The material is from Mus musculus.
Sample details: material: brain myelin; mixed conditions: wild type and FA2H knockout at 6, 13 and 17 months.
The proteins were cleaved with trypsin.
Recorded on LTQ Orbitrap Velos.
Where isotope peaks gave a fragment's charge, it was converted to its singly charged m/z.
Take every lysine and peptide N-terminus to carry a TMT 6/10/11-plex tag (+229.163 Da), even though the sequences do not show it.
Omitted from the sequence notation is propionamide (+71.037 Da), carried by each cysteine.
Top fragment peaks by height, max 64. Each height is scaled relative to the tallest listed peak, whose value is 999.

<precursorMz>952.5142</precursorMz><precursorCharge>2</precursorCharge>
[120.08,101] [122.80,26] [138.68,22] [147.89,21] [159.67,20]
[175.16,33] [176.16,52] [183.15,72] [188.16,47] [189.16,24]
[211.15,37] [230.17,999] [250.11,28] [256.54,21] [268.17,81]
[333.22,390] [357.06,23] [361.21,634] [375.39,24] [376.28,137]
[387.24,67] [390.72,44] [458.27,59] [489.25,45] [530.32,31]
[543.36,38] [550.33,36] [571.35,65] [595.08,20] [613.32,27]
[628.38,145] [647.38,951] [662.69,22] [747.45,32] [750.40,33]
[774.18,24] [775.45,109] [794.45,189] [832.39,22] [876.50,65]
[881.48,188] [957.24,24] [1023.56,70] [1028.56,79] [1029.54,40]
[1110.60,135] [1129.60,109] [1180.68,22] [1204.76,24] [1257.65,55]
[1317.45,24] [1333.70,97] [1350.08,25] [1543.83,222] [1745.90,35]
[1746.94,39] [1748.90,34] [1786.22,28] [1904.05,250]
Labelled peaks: 376.28: y1; 550.33: y2; 647.38: y3; 794.45: y4; 881.48: y5; 1028.56: y6; 1129.60: y7; 1333.70: y9; 1543.83: y11; 361.21: b1; 458.27: b2; 571.35: b3; 628.38: b4; 775.45: b5; 876.50: b6; 1023.56: b7; 1110.60: b8; 333.22: a1; 543.36: a3; 747.45: a5; 1904.05: prec; 183.15: PL-28 internal; 211.15: PL internal; 268.17: PLG internal; 120.08: Imm-F; 230.17: cleaved tag
Peptide call: MPLGFTFSFPCK (99%)
Modified residues: only the fixed ones; Mass error: -0.2 ppm; Cleavages seen: 11 of 11; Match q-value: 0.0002; Protein: Hexokinase-1 (Hk1, P17710); Protein's organism: Mus musculus; Measured neutral mass: 1903.014 Da; Order not fixed by the main ion series: none